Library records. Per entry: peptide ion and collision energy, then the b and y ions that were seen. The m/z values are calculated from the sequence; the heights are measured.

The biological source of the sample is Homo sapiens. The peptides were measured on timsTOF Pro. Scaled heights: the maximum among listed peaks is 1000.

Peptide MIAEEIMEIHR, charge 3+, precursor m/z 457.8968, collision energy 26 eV
316.17=944 b3
425.26=639 y3
554.30=1000 y4
685.35=639 y5
798.43=602 y6
927.47=241 y7
1056.51=111 y8

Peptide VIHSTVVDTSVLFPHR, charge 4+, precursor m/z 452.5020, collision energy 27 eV
350.22=467 b3
409.23=487 y3
437.25=407 b4
520.27=700 b10++
538.30=600 b5
556.30=600 y4
669.38=1000 y5
736.44=253 b7
768.45=613 y6
855.48=573 y7
956.53=67 y8

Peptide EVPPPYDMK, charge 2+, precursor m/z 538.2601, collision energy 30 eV
278.15=438 y2
393.18=406 y3
556.24=49 y4
653.30=703 y5
750.35=1000 y6
847.40=605 y7
929.41=530 b8

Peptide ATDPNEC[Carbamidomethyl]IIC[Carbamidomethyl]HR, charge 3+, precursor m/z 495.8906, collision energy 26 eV
312.18=500 y2
429.71=710 y6++
472.21=864 y3
494.23=1000 y7++
551.25=500 y8++
585.29=383 y4
599.78=858 y9++
628.26=475 b6
657.29=469 y10++
698.38=741 y5
858.41=352 y6
987.45=543 y7
1101.49=130 y8

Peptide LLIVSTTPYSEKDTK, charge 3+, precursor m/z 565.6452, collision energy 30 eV
227.18=206 b2
248.16=39 y2
340.26=154 b3
354.18=42 y6++
363.19=99 y3
435.71=95 y7++
439.33=93 b4
484.24=244 y8++
491.28=255 y4
526.36=71 b5
534.76=282 y9++
585.29=244 y10++
620.33=181 y5
627.41=34 b6
628.80=504 y11++
678.34=637 y12++
707.36=548 y6
728.46=27 b7
734.88=411 y13++
791.42=70 y14++
870.42=166 y7
967.47=1000 y8
988.57=27 b9
1068.52=189 y9
1169.57=106 y10
1256.60=149 y11
1355.67=21 y12

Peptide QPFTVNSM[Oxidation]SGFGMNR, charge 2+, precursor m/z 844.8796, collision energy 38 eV
289.16=903 y2
373.19=398 b3
420.20=871 y3
474.23=946 b4
477.22=1000 y4
681.31=709 y6
687.35=204 b6
768.35=645 y7
1002.41=258 y9
1116.46=538 y10
1215.52=903 y11

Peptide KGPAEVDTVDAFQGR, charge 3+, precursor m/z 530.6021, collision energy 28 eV
291.67=353 b6++
347.17=254 y6++
354.21=188 b4
360.20=390 y3
399.70=302 b8++
483.26=217 b5
507.27=1000 y4
578.30=371 y5
582.32=489 b6
693.33=809 y6
697.35=489 b7
792.40=213 y7
798.40=515 b8
893.45=107 y8
897.47=232 b9
1008.47=239 y9
1012.49=254 b10
1083.53=217 b11